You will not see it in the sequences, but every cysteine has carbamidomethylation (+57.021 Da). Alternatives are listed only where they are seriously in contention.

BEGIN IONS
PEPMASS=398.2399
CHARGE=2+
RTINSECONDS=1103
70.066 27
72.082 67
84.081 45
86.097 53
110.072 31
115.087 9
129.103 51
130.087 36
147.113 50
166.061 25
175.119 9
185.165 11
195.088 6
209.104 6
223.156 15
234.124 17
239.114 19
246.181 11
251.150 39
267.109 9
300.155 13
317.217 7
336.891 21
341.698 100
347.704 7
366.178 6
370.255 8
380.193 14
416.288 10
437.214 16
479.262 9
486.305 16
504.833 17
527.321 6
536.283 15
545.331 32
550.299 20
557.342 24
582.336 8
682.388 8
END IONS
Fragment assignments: 147.113 y1 +K | 246.181 y2 +V | 317.217 y3 +A | 416.288 y4 +V | 545.331 y5 +E | 682.388 y6 +H | 341.698 y6(2+) | 251.150 b2 +LH | 380.193 b3 +E | 479.262 b4 +V | 550.299 b5 +A | 129.103 y1-H2O | 130.087 y1-NH3 | 527.321 y5-H2O | 223.156 a2 | 239.114 internal HE-CO | 267.109 internal HE | 300.155 internal EVA | 366.178 internal HEV | 437.214 internal HEVA | 72.082 Imm-V | 84.081 Imm-K-NH3 | 86.097 Imm-L/I | 110.072 Imm-H
Candidate: LHEVAVK
Estimated probability: 99%
Lower-ranked matches: nothing close
Formula: C36H62N10O10
Error: +0.3 ppm
Precursor neutral mass: 794.465 Da
Order not fixed by the main ion series: none

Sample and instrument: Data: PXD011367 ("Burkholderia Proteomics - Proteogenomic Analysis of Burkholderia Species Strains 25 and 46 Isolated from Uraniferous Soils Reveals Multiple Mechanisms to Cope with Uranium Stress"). Organism(s): Burkholderia sp. H5.7(2011). Sample details: strain: SRS-46; genome: SAMN08567954; material: cells; treatment: untreated (no uranium); dose: 0 µM uranium; time: 1 day; medium: 4 M medium with 0.04% yeast extract. Proteins were proteolysed with trypsin. Which instrument? Q Exactive.